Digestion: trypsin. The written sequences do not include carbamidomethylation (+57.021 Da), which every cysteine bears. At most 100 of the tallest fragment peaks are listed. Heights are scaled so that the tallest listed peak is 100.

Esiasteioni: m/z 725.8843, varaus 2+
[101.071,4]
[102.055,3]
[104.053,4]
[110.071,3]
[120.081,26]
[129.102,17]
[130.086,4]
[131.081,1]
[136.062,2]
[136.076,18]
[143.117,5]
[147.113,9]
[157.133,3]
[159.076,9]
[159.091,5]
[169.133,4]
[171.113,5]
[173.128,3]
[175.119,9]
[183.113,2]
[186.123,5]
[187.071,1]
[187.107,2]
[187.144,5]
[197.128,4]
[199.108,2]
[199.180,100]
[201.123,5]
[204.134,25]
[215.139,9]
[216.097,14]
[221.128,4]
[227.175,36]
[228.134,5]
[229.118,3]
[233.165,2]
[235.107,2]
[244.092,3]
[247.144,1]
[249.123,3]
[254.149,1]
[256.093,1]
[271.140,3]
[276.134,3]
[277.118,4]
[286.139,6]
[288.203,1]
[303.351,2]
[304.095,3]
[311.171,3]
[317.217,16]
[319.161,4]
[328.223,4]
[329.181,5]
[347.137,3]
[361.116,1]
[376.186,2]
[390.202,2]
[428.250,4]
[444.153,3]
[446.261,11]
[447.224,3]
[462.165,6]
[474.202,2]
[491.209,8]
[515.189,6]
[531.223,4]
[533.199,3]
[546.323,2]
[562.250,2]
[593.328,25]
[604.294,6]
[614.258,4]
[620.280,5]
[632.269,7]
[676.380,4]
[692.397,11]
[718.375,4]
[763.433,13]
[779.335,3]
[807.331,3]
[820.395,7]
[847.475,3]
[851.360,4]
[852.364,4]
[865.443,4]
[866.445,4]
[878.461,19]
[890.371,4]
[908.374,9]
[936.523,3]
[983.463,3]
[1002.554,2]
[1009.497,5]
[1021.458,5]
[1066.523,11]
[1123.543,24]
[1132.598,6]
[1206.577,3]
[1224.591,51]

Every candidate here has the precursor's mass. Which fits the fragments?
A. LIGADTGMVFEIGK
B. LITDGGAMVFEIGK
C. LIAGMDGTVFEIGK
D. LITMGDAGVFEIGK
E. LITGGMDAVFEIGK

Option E: LITGGMDAVFEIGK. b and y ions matched: 8 for A, 10 for B, 8 for C, 10 for D and 14 for E.

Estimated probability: 99%
Assigned peaks: 102.055 imm. E | 104.053 imm. M | 120.081 imm. F | 129.102 y1-H2O | 130.086 y1-NH3 | 131.081 int TG-CO | 143.117 int AV-CO | 147.113 y1 | 159.076 int TG | 171.113 int AV | 186.123 y2-H2O | 187.071 int DA | 187.107 y2-NH3 | 187.144 int IT-CO | 197.128 int IT-H2O | 199.180 a2 | 204.134 y2 | 215.139 int IT | 216.097 int TGG | 227.175 b2 | 247.144 int VF | 249.123 int FE-CO | 277.118 int FE | 286.139 int DAV | 304.095 int GMD | 317.217 y3 | 328.223 b3 | 329.181 int ITGG | 347.137 int TGGM | 361.116 int GGMD | 376.186 int VFE | 390.202 int FEI | 428.250 y4-H2O | 446.261 y4 | 447.224 int AVFE | 593.328 y5 | 692.397 y6 | 763.433 y7 | 878.461 y8 | 1009.497 y9 | 1066.523 y10 | 1123.543 y11 | 1206.577 y12-H2O | 1224.591 y12